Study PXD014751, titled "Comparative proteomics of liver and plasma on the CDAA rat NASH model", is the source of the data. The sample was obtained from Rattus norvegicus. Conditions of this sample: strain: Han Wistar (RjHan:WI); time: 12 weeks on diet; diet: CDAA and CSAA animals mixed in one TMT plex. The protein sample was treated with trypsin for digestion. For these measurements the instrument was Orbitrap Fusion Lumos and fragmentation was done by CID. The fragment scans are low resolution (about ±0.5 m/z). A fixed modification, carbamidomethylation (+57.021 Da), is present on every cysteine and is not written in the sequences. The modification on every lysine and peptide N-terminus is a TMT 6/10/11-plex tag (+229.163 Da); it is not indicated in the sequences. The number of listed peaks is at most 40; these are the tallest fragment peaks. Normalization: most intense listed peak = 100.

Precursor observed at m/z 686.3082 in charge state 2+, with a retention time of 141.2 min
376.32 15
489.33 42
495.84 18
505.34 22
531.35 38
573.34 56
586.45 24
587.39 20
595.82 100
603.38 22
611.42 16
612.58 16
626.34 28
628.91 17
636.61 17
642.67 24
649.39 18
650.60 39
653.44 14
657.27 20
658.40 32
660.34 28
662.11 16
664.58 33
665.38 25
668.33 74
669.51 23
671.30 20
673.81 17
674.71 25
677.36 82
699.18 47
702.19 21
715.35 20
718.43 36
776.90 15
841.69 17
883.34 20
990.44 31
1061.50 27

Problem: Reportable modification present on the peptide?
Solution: None.

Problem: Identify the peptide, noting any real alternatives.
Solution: MGAPESGMAEY
How sure: confident

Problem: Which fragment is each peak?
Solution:
| m/z | ion |
|---|---|
| 677.36 | p-H2O^2+ |
| 489.33 | b3 |
| 990.44 | b8 |
| 1061.50 | b9 |
| 586.45 | b4 |
| 715.35 | b5 |
| 883.34 | y8 |
| 657.27 | y6 |

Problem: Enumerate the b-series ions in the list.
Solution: b3, b4, b5, b8 and b9.

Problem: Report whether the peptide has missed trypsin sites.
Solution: No missed sites.

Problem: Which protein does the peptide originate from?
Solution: Ferritin heavy chain (Fth1, P19132), residues 159 to 169; the same sequence is also encoded elsewhere (other genes: 3).